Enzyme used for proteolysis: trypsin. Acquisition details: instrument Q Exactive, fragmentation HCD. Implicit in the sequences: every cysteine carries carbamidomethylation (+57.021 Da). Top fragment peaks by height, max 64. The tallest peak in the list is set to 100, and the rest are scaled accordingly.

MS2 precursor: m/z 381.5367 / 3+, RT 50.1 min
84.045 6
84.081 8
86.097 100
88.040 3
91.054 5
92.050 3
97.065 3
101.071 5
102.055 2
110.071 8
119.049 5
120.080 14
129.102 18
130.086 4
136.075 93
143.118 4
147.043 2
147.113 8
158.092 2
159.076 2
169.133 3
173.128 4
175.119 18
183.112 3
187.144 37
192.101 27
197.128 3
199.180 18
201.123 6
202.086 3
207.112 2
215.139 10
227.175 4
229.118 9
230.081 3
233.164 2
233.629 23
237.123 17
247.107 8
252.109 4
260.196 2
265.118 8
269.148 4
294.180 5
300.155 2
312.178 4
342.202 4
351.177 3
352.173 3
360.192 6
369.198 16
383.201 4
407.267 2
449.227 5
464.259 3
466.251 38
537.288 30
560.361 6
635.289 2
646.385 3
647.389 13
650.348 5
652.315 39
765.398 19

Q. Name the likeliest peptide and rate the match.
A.
1) YTIIDAPGHR - 99%

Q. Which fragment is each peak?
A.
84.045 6 n/a
84.081 8 n/a
86.097 100 Imm-L/I
88.040 3 Imm-D
91.054 5 n/a
92.050 3 n/a
97.065 3 n/a
101.071 5 n/a
102.055 2 n/a
110.071 8 Imm-H
119.049 5 n/a
120.080 14 n/a
129.102 18 n/a
130.086 4 n/a
136.075 93 Imm-Y
143.118 4 n/a
147.043 2 n/a
147.113 8 n/a
158.092 2 y1-NH3+
159.076 2 n/a
169.133 3 n/a
173.128 4 n/a
175.119 18 y1+
183.112 3 n/a
187.144 37 TI-CO internal
192.101 27 n/a
197.128 3 TI-H2O internal
199.180 18 II-CO internal
201.123 6 ID-CO internal
202.086 3 n/a
207.112 2 n/a
215.139 10 TI internal
227.175 4 II internal
229.118 9 ID internal
230.081 3 n/a
233.164 2 n/a
233.629 23 y4++
237.123 17 a2+
247.107 8 b2-H2O+
252.109 4 n/a
260.196 2 n/a
265.118 8 b2+
269.148 4 y5++
294.180 5 n/a
300.155 2 IDA internal
312.178 4 y2+
342.202 4 IID internal
351.177 3 n/a
352.173 3 y3-NH3+
360.192 6 b3-H2O+
369.198 16 y3+
383.201 4 y7++
407.267 2 n/a
449.227 5 y4-NH3+
464.259 3 n/a
466.251 38 y4+
537.288 30 y5+
560.361 6 n/a
635.289 2 y6-NH3+
646.385 3 n/a
647.389 13 n/a
650.348 5 n/a
652.315 39 y6+
765.398 19 y7+

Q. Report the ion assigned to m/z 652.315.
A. m/z 652.315: y6+, the last 6 residues (DAPGHR), charge 1+.

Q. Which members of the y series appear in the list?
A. y1, y2, y3, y4, y5, y6 and y7.

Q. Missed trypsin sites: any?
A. No.

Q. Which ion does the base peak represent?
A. The peak at m/z 86.097 is the ion Imm-L/I, which here means the immonium ion of leucine or isoleucine.